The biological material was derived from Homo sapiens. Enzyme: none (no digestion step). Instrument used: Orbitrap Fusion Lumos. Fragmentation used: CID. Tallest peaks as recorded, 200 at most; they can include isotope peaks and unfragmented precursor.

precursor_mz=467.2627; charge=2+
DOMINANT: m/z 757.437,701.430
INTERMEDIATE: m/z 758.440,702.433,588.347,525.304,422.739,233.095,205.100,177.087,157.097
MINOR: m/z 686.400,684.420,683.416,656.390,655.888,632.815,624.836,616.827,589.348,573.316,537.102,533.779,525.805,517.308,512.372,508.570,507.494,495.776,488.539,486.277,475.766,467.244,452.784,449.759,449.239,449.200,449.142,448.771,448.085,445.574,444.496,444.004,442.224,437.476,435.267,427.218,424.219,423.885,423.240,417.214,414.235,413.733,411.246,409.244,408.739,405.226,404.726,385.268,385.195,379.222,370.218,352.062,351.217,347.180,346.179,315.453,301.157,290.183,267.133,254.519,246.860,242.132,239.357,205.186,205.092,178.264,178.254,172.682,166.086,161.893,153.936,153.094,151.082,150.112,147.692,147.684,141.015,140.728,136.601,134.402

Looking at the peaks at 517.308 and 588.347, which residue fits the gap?
It works out to 71.039, which fits alanine (A) (residue mass 71.037).

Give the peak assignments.
y2	177.087
y5	517.308
y6	588.347
y7	701.430
y7(2+)	351.217
b2	233.095
b3	346.179
b4	417.214
b5	573.316
b6	686.400
b7	757.437
b7(2+)	379.222
b8(2+)	422.739
y7-18	683.416
b7-18(2+)	370.218
b8-18(2+)	413.733
a2	205.100
b3+i	347.180
b8-18(2+)+i	414.235
b8(2+)+i	423.240
y6+i	589.348
y7-18+i	684.420
y7+i	702.433
b7+i	758.440

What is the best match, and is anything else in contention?
TMLARLASA (99%)